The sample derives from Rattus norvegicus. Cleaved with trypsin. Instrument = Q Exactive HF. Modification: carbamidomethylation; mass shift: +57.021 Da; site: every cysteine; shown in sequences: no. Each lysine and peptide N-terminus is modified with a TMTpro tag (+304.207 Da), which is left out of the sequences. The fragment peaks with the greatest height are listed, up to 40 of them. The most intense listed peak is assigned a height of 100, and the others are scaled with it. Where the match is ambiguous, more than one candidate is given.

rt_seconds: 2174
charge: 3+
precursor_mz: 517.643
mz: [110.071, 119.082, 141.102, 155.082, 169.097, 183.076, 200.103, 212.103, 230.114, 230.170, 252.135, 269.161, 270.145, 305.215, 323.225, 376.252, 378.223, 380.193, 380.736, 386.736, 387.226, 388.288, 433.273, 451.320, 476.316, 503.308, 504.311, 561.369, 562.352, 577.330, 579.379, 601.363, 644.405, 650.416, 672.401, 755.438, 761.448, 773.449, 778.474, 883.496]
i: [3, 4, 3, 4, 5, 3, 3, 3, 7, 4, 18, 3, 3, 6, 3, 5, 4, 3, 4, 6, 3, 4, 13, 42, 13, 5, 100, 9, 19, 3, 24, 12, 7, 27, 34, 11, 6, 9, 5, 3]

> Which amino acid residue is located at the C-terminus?
Lysine, symbol K.

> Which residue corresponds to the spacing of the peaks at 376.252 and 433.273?
For a gap of 57.021, the match is glycine (G), with residue mass 57.021.

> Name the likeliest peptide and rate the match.
AGAPATQAQK
Assignment confidence: 99%
Alternatives: none

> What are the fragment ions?
y1 at 451.320; y2 at 579.379; y3 at 650.416; y4 at 778.474; b1 at 376.252; b2 at 433.273; b3 at 504.311; b4 at 601.363; b5 at 672.401; b6 at 773.449; y2-H2O at 561.369; y2-NH3 at 562.352; y4-NH3 at 761.448; b6-H2O at 755.438; b7-H2O at 883.496; a3 at 476.316; a5 at 644.405; int. AP-CO at 141.102; int. AP at 169.097; int. QA at 200.103; int. TQ-H2O at 212.103; int. TQ at 230.114; int. PAT-H2O at 252.135; int. PAT at 270.145; intact tag at 305.215

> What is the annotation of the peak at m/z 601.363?
The signal at m/z 601.363 corresponds to b4, namely the first 4 residues (AGAP), charge 1+.

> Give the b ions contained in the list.
b1, b2, b3, b4, b5 and b6.

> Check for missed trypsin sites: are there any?
There are none.